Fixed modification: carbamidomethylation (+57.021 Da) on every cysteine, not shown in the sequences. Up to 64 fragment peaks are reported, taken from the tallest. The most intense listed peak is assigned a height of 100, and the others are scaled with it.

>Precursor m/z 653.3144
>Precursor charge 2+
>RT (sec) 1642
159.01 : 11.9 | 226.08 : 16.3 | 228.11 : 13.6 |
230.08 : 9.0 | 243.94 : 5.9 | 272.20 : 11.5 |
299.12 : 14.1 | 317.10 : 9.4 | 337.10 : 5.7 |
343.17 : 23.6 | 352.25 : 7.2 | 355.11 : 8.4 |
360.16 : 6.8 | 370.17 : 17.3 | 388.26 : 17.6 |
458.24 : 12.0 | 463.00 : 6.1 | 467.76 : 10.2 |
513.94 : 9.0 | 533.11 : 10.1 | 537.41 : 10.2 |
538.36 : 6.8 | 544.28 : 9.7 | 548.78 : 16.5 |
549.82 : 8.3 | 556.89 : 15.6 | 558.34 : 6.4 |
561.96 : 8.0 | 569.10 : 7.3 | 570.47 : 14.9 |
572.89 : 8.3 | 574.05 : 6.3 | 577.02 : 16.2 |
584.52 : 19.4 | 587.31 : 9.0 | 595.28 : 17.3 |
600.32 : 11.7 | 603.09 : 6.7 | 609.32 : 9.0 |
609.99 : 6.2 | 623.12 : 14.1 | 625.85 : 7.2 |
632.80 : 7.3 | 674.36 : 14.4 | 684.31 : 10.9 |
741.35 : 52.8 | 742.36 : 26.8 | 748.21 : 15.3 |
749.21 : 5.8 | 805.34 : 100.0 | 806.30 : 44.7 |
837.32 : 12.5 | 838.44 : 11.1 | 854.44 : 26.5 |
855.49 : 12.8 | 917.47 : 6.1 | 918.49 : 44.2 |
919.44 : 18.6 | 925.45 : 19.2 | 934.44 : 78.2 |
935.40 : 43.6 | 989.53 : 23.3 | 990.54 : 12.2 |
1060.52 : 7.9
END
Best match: SASAAIGGM[+15.9949]SPANR
Confidence: 0.99
Formula: C51H88N18O20S; Precursor error: -0.0 ppm; Intensity explained: 39%; Bonds covered: 8 of 13; Residues the ladder does not order: G8-M9, S10-R14
Ions assigned:
m/z 159.01: b2
m/z 228.11: b3-H2O
m/z 272.20: y2-NH3
m/z 299.12: b4-H2O
m/z 317.10: b4
m/z 343.17: y3-NH3
m/z 370.17: b5-H2O
m/z 388.26: b5
m/z 544.28: y5
m/z 558.34: b7
m/z 587.31: a8
m/z 609.99: y13 2+
m/z 674.36: y6-NH3
m/z 805.34: y8
m/z 806.30: y8 M+1
m/z 918.49: y9
m/z 919.44: y9 M+1
m/z 989.53: y10
m/z 990.54: y10 M+1
m/z 1060.52: y11

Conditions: The sample is from Arabidopsis thaliana. Recorded for this sample: treatment: CLE45 peptide; material: roots; dose: 20 nM; time: 3 h treatment; extract: anti-GFP immunoprecipitate, gel lane 15-250 kDa. Digested with trypsin. The instrument used was Orbitrap Fusion. Low-resolution MS/MS; allow 0.5 m/z on fragment masses.